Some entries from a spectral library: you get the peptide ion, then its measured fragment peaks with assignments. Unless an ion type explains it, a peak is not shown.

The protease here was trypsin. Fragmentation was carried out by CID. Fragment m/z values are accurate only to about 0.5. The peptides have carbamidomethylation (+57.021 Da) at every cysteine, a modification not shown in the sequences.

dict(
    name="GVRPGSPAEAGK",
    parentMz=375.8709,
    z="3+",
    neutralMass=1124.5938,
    MZ=[129.1, 147.1, 204.1, 286.8, 404.3, 405.4, 426.4, 475.3, 476.4, 485.4, 554.3, 555.4, 572.3, 573.3],
    h=[10, 4, 3, 100, 23, 3, 9, 27, 34, 34, 52, 9, 24, 5],
    ann=["a2 or y1-H2O", "y1", "y2", "y6^2", "y4", "y4 isotope", "b9^2", "y5", "y10-H2O^2", "y10^2", "b6", "b6 isotope", "y6", "y6 isotope"]
)
Certainty: very strong, 99%

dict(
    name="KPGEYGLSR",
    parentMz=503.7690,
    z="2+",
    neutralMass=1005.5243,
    MZ=[175.1, 209.2, 226.2, 245.2, 262.3, 265.3, 375.4, 412.3, 432.4, 575.4, 595.4, 596.4, 724.5, 725.4, 745.5, 781.5, 782.5, 814.5, 832.6, 878.6, 879.5],
    h=[6, 6, 7, 6, 3, 9, 4, 4, 6, 2, 31, 10, 28, 10, 4, 49, 18, 3, 3, 100, 45],
    ann=["y1", "b2-NH3", "b2", "y2-NH3", "y2", "b3-H2O", "y3", "b4", "y4", "b5", "y5", "y5 isotope", "y6", "y6 isotope", "b7", "y7", "y7 isotope", "b8-H2O", "b8", "y8", "y8 isotope"]
)
Certainty: very strong, 99%

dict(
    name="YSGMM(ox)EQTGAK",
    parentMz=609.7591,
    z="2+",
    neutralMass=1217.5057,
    MZ=[223.1, 251.1, 275.2, 290.1, 308.1, 376.3, 390.8, 439.3, 456.3, 484.8, 486.3, 487.2, 528.3, 615.3, 633.3, 634.3, 697.2, 780.3, 781.3, 843.2, 894.3, 911.3, 912.4, 926.4, 968.4, 969.4, 1055.4, 1056.5, 1072.4],
    h=[16, 15, 14, 17, 14, 28, 25, 8, 22, 39, 10, 14, 84, 8, 58, 15, 7, 100, 26, 8, 6, 25, 12, 6, 99, 30, 25, 9, 8],
    ann=["a2", "b2", "y3", "b3-H2O", "b3", "y4", "y7^2", "b4", "y8^2", "y9^2", "y5-H2O", "y5-NH3", "y10^2", "y6-H2O", "y6", "y6 isotope", "b6-H2O", "y7", "y7 isotope", "b7", "y8-NH3", "y8", "y8 isotope", "b8-H2O", "y9", "y9 isotope", "y10", "y10 isotope", "b10"]
)
Certainty: very strong, 99%